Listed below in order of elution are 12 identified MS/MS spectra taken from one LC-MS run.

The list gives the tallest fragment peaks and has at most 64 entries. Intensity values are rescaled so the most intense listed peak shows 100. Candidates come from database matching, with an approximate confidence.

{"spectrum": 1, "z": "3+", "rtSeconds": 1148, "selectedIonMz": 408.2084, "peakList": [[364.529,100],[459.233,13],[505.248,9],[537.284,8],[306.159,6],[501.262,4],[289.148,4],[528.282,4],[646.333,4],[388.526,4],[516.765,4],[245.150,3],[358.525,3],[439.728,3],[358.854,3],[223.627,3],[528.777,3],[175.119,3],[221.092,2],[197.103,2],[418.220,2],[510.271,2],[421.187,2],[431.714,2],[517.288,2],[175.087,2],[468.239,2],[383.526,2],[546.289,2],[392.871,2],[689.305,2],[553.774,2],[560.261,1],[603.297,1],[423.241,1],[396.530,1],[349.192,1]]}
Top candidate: GRFGVERDRM
Probability correct: 0.99
Fragment matches: 306.159: y2 | 421.187: y3 | 289.148: y4^2 | 431.714: y7^2 | 505.248: y8^2 | 418.220: b4 | 517.288: b5 | 646.333: b6 | 459.233: b8^2 | 537.284: b9^2 | 560.261: y4-NH3 | 689.305: y5-NH3 | 197.103: b2-NH3 | 528.282: b9-H2O^2

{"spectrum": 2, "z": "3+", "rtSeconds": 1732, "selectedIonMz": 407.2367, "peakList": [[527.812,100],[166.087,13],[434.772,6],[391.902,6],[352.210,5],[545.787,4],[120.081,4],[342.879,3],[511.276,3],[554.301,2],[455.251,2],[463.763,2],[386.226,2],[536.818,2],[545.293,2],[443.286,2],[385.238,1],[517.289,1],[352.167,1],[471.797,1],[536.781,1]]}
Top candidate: IRKKGADVWF
Probability correct: 0.90
Fragment matches: 166.087: y1 | 352.167: y2 | 385.238: b7^2 | 434.772: b8^2 | 527.812: b9^2 | 545.293: y9-NH3^2 | 120.081: imm. F

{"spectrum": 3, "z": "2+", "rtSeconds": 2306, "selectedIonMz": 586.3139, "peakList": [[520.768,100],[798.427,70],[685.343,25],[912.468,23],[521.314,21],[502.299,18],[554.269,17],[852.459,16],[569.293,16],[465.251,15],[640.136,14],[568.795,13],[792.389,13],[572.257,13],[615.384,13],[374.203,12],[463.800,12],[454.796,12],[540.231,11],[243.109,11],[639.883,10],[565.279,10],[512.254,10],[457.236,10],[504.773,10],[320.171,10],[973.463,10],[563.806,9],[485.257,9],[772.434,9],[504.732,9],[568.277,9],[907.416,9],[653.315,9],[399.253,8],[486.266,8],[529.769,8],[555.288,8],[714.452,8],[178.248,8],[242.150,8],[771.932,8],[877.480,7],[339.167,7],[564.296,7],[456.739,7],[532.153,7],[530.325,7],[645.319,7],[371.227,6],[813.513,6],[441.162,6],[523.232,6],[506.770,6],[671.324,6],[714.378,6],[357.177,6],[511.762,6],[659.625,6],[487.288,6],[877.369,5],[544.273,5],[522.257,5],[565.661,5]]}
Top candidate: YRHDLINQL
Probability correct: 0.99
Fragment matches: 374.203: y3 | 487.288: y4 | 852.459: y7 | 320.171: b2 | 457.236: b3 | 572.257: b4 | 685.343: b5 | 798.427: b6 | 912.468: b7 | 456.739: b7^2 | 520.768: b8^2 | 242.150: y2-H2O | 357.177: y3-NH3 | 511.762: b8-H2O^2 | 512.254: b8-NH3^2 | 243.109: NQ internal
Probable second peptide in the scan: AEKNTTFDTF, 2+, precursor 587.27. Ions: 544.273: b5 | 645.319: b6 | 792.389: b7 | 907.416: b8 | 973.463: y8

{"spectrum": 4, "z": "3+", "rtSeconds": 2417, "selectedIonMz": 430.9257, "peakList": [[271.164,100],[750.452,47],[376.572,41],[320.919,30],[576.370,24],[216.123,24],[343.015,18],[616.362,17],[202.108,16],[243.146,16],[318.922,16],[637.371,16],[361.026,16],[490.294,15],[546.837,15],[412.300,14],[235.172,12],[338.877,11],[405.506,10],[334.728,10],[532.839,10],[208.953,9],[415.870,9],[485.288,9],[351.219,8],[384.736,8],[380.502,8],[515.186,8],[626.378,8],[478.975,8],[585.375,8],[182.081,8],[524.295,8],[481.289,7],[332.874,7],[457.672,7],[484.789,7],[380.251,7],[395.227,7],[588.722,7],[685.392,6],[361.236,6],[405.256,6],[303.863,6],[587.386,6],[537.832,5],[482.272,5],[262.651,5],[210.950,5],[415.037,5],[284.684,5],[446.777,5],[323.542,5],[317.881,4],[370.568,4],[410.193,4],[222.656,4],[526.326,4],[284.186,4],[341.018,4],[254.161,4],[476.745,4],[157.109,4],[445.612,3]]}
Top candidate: RRLDIVRSLY
Probability correct: 0.90
Fragment matches: 182.081: y1 | 637.371: y5 | 750.452: y6 | 157.109: b2^2 | 271.164: b4^2 | 524.295: b4-NH3 | 262.651: b4-NH3^2 | 446.777: b7-NH3^2 | 490.294: b8-NH3^2 | 546.837: b9-NH3^2

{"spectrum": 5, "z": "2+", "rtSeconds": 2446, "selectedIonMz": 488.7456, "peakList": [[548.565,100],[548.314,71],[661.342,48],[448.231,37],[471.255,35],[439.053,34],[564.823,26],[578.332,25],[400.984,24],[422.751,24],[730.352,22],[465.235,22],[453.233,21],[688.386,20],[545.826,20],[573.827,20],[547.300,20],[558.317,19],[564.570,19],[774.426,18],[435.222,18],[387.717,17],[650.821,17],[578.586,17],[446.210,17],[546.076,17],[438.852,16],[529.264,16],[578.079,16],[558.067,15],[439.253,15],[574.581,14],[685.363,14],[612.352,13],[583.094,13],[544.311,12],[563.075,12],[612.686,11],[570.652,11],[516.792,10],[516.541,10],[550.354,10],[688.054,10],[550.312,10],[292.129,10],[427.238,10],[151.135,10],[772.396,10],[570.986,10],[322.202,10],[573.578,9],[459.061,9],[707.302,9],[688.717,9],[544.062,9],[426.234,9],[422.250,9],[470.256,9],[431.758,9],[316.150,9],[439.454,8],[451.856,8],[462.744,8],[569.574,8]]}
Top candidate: SDINVRSW
Probability correct: 0.99
Fragment matches: 292.129: y2 | 448.231: y3 | 547.300: y4 | 661.342: y5 | 774.426: y6 | 387.717: y6^2 | 316.150: b3 | 529.264: b5 | 685.363: b6 | 772.396: b7

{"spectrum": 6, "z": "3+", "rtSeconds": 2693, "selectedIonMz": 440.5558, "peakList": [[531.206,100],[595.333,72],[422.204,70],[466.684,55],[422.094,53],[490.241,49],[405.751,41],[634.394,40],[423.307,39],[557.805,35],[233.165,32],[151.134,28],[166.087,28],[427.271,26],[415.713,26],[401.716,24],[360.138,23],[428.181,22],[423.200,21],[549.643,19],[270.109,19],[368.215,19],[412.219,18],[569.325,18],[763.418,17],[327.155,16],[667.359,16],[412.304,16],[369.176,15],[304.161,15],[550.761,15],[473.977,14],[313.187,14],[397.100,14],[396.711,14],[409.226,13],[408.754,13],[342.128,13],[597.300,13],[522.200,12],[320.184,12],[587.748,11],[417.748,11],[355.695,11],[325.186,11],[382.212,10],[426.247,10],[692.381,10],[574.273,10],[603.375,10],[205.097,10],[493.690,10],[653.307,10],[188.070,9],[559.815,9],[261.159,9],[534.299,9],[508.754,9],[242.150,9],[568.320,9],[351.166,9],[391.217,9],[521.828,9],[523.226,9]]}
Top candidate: ARLYYYWER
Probability correct: 0.90
Fragment matches: 304.161: y2 | 490.241: y3 | 653.307: y4 | 327.155: y4^2 | 667.359: b5 | 415.713: b6^2 | 508.754: b7^2

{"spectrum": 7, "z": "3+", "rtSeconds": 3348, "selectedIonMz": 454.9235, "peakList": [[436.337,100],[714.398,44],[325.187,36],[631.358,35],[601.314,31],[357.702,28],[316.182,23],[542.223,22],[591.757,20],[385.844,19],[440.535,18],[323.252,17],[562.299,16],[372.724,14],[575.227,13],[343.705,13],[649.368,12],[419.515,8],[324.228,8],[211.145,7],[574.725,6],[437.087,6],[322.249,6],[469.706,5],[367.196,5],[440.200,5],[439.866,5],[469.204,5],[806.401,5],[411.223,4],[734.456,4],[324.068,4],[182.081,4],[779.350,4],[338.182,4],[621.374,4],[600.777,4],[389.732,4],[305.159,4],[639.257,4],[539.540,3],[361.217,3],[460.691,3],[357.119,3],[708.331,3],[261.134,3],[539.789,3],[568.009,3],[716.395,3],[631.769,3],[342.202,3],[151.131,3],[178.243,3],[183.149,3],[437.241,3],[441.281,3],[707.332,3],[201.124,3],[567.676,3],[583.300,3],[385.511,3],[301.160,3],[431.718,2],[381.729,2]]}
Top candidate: ARMLELPTIYR
Probability correct: 0.90
Fragment matches: 338.182: y2 | 649.368: y5 | 325.187: y5^2 | 381.729: y6^2 | 601.314: b5 | 301.160: b5^2 | 714.398: b6 | 357.702: b6^2 | 631.358: y5-H2O | 316.182: y5-H2O^2 | 372.724: y6-H2O^2 | 437.241: y7-H2O^2 | 583.300: b5-H2O

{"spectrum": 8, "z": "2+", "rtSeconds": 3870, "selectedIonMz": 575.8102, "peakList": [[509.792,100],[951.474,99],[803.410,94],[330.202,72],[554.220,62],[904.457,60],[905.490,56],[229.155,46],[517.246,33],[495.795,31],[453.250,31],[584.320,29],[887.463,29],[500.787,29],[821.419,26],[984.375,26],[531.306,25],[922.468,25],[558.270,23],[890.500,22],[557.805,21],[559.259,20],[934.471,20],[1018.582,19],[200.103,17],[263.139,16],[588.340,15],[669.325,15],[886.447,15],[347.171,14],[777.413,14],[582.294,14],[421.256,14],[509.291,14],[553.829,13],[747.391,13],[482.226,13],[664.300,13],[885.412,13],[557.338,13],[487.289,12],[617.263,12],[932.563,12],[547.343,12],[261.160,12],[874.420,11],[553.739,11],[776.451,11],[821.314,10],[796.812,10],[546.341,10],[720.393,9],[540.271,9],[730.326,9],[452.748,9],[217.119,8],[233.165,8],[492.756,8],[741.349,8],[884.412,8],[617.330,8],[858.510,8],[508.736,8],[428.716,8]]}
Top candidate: EYTKLWTPL
Probability correct: 0.90
Fragment matches: 229.155: y2 | 330.202: y3 | 858.510: y7 | 821.419: b6 | 922.468: b7 | 617.330: b5-H2O | 803.410: b6-H2O | 904.457: b7-H2O
Probable second peptide in the scan: AQFGYYFRV, 2+, precursor 575.79. Ions: 200.103: b2 | 347.171: b3 | 421.256: y3 | 584.320: y4 | 951.474: y7

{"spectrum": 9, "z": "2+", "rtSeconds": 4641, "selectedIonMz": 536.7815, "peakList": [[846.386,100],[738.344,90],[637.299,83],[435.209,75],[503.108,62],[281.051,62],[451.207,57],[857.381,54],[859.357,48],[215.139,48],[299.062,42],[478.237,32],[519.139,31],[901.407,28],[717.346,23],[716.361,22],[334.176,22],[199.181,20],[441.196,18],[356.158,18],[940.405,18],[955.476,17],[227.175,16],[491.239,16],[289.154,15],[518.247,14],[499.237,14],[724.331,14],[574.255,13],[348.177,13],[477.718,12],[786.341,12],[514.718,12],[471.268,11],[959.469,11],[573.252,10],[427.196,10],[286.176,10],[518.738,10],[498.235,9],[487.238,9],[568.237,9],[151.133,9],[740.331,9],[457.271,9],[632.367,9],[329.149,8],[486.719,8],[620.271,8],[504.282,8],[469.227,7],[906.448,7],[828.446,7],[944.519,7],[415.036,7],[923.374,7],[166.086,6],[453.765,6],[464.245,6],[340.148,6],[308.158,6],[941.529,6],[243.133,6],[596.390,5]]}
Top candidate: IIEYLSTSF
Probability correct: 0.90
Fragment matches: 166.086: y1 | 441.196: y4 | 717.346: y6 | 846.386: y7 | 959.469: y8 | 227.175: b2 | 632.367: b5 | 199.181: a2
Probable second peptide in the scan: FFDNISSEL, 2+, precursor 536.25. Ions: 348.177: y3 | 435.209: y4 | 637.299: b5 | 724.331: b6 | 940.405: b8

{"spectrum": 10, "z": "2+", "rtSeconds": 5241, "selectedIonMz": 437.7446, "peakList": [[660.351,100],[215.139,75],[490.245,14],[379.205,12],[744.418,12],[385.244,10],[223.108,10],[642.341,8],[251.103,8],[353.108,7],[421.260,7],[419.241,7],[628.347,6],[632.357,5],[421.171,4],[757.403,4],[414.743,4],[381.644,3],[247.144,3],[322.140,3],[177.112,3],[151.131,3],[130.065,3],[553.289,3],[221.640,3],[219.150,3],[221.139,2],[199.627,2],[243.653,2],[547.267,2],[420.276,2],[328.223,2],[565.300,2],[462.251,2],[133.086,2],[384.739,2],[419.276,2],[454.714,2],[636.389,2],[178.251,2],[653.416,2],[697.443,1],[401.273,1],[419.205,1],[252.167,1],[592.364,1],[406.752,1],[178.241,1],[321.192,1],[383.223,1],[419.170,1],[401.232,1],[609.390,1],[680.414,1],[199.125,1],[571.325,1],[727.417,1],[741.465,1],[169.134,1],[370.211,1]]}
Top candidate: FVGWGLPV
Probability correct: 0.99
Fragment matches: 215.139: y2 | 328.223: y3 | 385.244: y4 | 571.325: y5 | 628.347: y6 | 727.417: y7 | 247.144: b2 | 490.245: b4 | 547.267: b5 | 660.351: b6 | 757.403: b7 | 642.341: b6-H2O | 219.150: a2 | 462.251: a4 | 632.357: a6

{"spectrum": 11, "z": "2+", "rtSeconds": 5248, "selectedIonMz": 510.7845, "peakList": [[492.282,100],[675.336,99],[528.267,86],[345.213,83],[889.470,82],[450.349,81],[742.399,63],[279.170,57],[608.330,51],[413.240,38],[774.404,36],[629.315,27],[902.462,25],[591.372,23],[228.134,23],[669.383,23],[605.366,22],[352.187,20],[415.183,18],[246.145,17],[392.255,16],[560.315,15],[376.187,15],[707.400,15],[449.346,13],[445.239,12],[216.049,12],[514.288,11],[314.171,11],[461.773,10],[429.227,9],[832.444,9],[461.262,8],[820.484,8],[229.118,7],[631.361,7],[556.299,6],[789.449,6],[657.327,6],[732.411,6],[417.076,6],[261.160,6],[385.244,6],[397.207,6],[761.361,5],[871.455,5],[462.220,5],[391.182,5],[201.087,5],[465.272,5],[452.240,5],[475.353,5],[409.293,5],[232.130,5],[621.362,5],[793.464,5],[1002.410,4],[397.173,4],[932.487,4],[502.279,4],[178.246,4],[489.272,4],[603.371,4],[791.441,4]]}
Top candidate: AEIVTDIFI
Probability correct: 0.99
Fragment matches: 279.170: y2 | 392.255: y3 | 608.330: y5 | 707.400: y6 | 820.484: y7 | 201.087: b2 | 314.171: b3 | 413.240: b4 | 514.288: b5 | 629.315: b6 | 742.399: b7 | 889.470: b8 | 261.160: y2-H2O | 489.272: y4-H2O | 871.455: b8-H2O | 385.244: a4 | 376.187: DIF internal
Probable second peptide in the scan: GLDELFVQV, 2+, precursor 510.27. Ions: 246.145: y2 | 345.213: y3 | 415.183: b4 | 492.282: y4 | 528.267: b5 | 605.366: y5 | 675.336: b6 | 774.404: b7 | 902.462: b8

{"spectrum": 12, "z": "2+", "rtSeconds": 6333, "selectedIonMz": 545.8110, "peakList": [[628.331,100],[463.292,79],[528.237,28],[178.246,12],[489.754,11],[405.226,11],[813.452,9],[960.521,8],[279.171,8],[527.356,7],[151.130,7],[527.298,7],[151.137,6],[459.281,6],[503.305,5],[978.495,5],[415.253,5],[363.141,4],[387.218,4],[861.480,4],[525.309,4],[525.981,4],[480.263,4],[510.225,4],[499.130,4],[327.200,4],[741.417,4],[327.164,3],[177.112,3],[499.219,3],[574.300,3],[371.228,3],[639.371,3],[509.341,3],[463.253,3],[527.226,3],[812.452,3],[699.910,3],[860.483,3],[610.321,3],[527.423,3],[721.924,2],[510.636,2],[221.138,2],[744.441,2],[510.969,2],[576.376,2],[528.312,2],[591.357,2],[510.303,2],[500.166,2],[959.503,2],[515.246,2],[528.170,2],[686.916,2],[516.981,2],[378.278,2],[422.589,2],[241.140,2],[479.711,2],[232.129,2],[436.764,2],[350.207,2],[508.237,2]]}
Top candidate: SEVQAILAFL
Probability correct: 0.99
Fragment matches: 279.171: y2 | 350.207: y3 | 463.292: y4 | 576.376: y5 | 515.246: b5 | 628.331: b6 | 741.417: b7 | 812.452: b8 | 610.321: b6-H2O

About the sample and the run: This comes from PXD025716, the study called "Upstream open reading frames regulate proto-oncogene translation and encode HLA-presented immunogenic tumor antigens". The sample derives from Homo sapiens. HLA class I immunoaffinity purification with pan-HLA antibody W6/32 from CD34-enriched progenitor cells; peptides separated on 25 cm PepMap nano-LC column, 90 min gradient, Orbitrap Fusion Lumos, data-dependent top-speed CID, m/z 400–650. Experimental condition: material: CD34-enriched hematopoietic progenitor cells from mobilized blood; clinical group: benign (no hematological malignancy); extract: HLA class I peptides (W6/32 immunoaffinity); method: nano-LC-MS/MS, Orbitrap Fusion Lumos, CID, positive. Note that the peptides were measured with no protease digestion. Fragmentation type: CID.